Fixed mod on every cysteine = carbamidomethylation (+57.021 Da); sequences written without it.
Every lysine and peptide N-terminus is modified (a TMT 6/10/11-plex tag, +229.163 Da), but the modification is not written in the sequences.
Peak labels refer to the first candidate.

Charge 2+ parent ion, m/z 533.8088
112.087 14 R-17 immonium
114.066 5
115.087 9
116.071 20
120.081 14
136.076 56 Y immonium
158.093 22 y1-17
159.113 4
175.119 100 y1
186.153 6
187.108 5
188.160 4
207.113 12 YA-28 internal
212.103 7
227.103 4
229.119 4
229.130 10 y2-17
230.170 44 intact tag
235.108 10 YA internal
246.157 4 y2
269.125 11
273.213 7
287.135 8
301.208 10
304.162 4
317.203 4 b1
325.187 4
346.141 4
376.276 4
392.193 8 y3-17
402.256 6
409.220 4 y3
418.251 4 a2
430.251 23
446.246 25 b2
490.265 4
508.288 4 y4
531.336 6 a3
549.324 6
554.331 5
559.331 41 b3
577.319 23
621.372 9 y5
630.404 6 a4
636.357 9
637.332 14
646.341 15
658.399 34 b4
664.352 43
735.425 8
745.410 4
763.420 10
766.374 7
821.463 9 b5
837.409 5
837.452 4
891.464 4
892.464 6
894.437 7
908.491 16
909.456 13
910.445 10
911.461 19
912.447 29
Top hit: SELVYAR
Match probability: 0.99
Modified residues: only the fixed ones
Calculated mass: 1065.6021 Da
Precursor error: +0.8 ppm
Explained intensity: 50%
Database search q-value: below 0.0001
Protein's organism: Drosophila melanogaster
Measured neutral mass: 1065.603 Da

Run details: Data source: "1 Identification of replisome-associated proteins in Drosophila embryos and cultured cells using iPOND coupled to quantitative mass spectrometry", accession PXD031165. Taxon: Drosophila melanogaster. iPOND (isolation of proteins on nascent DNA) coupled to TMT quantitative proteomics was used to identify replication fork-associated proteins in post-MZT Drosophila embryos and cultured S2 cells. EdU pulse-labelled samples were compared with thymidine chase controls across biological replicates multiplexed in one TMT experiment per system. Sample conditions: extract: iPOND streptavidin pull-down of EdU-labelled nascent chromatin; multiplexed conditions: EdU pulse and thymidine chase replicates. The digesting enzyme was trypsin. Precursors were fragmented using HCD.